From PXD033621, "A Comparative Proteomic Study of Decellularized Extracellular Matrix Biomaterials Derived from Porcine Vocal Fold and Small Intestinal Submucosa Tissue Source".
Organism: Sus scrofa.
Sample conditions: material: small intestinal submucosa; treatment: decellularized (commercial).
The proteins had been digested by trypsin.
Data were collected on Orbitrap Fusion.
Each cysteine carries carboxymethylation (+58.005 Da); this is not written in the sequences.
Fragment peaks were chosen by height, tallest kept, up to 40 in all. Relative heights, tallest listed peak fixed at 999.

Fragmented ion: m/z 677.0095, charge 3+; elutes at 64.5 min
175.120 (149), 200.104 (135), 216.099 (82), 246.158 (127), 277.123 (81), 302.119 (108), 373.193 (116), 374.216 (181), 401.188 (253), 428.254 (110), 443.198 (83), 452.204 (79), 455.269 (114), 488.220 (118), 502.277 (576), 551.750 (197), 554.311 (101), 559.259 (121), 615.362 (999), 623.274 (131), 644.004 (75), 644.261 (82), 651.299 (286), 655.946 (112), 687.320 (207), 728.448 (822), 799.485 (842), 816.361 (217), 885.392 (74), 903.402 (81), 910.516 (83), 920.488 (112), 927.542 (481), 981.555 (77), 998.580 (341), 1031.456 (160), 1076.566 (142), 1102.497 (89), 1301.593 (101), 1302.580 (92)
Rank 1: GPM[+15.9949]VSAQESQAQAILQQAR 98%
Modifications: oxidation on M3 | Calculated mass: 2028.0058 Da | Explained intensity: 78% | Precursor neutral mass: 2028.007 Da
Fragment ions: 175.120 -> y1, 200.104 -> AQ internal, 216.099 -> SQ internal, 246.158 -> y2, 302.119 -> b3, 373.193 -> a4, 374.216 -> y3, 401.188 -> b4, 488.220 -> b5, 502.277 -> y4, 559.259 -> b6, 615.362 -> y5, 687.320 -> b7, 728.448 -> y6, 799.485 -> y7, 816.361 -> b8, 885.392 -> b9-H2O, 903.402 -> b9, 910.516 -> y8-NH3, 927.542 -> y8, 981.555 -> y9-NH3, 998.580 -> y9, 1031.456 -> b10, 1102.497 -> b11, 1301.593 -> b13